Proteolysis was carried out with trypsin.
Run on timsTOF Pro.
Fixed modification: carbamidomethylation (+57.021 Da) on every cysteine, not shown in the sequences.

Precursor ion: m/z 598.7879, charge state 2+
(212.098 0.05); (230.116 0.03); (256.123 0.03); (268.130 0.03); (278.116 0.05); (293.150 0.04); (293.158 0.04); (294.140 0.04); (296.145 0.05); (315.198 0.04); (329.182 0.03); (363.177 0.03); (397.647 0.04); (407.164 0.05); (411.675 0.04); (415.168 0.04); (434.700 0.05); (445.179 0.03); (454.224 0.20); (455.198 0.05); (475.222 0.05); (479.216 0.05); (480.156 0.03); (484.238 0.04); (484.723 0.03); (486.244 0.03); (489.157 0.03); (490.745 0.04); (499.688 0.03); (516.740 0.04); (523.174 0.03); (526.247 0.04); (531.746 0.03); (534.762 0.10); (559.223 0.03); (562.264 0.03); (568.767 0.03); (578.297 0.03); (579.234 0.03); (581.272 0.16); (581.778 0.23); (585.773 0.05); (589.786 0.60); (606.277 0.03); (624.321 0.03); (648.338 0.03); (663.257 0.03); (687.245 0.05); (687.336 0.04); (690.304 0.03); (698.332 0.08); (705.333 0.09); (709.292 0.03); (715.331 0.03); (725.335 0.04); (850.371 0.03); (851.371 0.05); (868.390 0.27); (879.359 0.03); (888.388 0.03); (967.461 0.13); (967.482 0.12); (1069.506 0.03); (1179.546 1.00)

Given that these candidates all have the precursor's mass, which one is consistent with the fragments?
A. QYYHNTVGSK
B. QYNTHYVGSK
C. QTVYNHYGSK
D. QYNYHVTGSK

Which one? C, QTVYNHYGSK.

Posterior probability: 99%
Annotated peaks: y4+ (454.22), y5++ (296.15), y6+ (705.33), y7+ (868.39), y7++ (434.70), y8+ (967.46), y8++ (484.24), y9++ (534.76), b2+ (230.12), b3+ (329.18), b5+ (606.28), y7-H2O+ (850.37), y7-NH3+ (851.37), y9-NH3++ (526.25), b4-NH3+ (475.22), b6-H2O+ (725.34), b6-H2O++ (363.18), b7-H2O+ (888.39), b9-H2O++ (516.74), a5+ (578.30), parent-H2O++ (589.79), HYGS internal (445.18)